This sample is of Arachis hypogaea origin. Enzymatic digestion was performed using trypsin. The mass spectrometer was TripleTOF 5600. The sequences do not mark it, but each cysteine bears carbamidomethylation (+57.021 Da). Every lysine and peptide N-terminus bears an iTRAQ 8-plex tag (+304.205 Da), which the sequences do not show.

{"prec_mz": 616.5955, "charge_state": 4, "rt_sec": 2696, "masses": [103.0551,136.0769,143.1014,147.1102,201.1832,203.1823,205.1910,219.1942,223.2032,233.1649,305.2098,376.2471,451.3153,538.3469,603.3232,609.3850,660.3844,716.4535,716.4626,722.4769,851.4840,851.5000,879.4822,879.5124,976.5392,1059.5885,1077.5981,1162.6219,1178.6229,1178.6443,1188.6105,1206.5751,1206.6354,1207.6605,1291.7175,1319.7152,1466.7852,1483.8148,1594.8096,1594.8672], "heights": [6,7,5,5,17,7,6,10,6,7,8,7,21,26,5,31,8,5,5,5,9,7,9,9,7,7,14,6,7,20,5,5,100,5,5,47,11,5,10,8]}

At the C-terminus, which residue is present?
K (lysine).

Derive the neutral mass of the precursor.
2462.353 Da, which is the difference m/z − 1.00728 multiplied by 4.

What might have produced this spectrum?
{"ARPSYPTELFQFIASK": 0.99}

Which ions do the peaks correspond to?
* 451.3153 = y1
* 538.3469 = y2
* 609.3850 = y3
* 722.4769 = y4
* 376.2471 = b1
* 879.4822 = b5
* 976.5392 = b6
* 1077.5981 = b7
* 1206.6354 = b8
* 1319.7152 = b9
* 1466.7852 = b10
* 1059.5885 = b7-H2O
* 1188.6105 = b8-H2O
* 851.5000 = a5
* 1178.6443 = a8
* 1291.7175 = a9
* 136.0769 = imm(Y)
* 305.2098 = intact tag

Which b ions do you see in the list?
b1, b5, b6, b7, b8, b9 and b10.

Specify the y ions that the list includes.
y1, y2, y3 and y4.

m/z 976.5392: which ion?
m/z 976.5392 represents b6, namely the first 6 residues (ARPSYP), charge 1+.